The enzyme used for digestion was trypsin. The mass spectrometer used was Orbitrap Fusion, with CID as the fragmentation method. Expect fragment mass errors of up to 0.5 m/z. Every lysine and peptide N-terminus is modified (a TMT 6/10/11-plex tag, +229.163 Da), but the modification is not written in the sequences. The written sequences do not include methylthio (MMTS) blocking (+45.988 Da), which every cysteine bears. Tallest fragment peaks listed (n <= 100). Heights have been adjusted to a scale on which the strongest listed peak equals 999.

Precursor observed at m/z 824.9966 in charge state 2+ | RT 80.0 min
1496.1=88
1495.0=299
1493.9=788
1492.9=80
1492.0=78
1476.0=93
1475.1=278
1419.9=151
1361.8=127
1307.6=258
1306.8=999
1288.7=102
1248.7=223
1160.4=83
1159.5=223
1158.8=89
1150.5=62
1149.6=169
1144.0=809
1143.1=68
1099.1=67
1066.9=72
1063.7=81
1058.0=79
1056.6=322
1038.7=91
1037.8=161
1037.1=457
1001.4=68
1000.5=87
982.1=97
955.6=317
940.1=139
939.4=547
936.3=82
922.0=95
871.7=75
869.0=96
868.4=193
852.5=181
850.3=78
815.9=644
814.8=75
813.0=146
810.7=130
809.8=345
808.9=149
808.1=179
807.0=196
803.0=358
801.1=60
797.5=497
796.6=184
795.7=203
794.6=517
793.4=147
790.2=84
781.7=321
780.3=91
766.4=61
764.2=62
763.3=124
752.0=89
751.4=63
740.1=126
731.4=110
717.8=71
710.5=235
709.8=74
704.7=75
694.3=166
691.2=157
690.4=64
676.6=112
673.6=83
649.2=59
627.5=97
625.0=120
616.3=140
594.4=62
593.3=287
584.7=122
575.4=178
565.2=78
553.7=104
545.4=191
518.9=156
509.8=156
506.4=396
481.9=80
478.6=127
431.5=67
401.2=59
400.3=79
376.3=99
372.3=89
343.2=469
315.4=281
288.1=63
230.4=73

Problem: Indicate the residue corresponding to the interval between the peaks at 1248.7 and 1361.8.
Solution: Here the gap is 113.1, a match for leucine or isoleucine (L/I) with its residue mass of 113.1.

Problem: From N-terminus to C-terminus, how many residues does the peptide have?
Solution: 13 residues.

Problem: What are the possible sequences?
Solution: LYSTSASPLVLLR
Estimated confidence: 99%

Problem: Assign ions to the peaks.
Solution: 288.1 [y2] | 315.4 [a1] | 343.2 [b1] | 506.4 [b2] | 575.4 [b3-H2O] | 593.3 [b3] | 594.4 [b3 13C] | 694.3 [b4] | 710.5 [y6] | 763.3 [b5-H2O] | 764.2 [b5-H2O 13C] | 781.7 [b5] | 797.5 [y7] | 815.9 [prec-H2O²⁺] | 852.5 [b6] | 868.4 [y8] | 939.4 [b7] | 955.6 [y9] | 1056.6 [y10] | 1144.0 [y11] | 1149.6 [b9] | 1150.5 [b9 13C] | 1248.7 [b10] | 1288.7 [y12-H2O] | 1306.8 [y12] | 1307.6 [y12 13C] | 1361.8 [b11] | 1475.1 [b12] | 1476.0 [b12 13C]

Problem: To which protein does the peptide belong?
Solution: Ubiquinone biosynthesis monooxygenase COQ6, mitochondrial (COQ6, Q9Y2Z9), residues 433 to 445.

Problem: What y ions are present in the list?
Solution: y2, y6, y7, y8, y9, y10, y11 and y12.

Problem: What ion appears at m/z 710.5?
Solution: At m/z 710.5 the ion is y6, which denotes the last 6 residues (PLVLLR), charge 1+.

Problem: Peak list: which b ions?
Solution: b1, b2, b3, b4, b5, b6, b7, b9, b10, b11 and b12.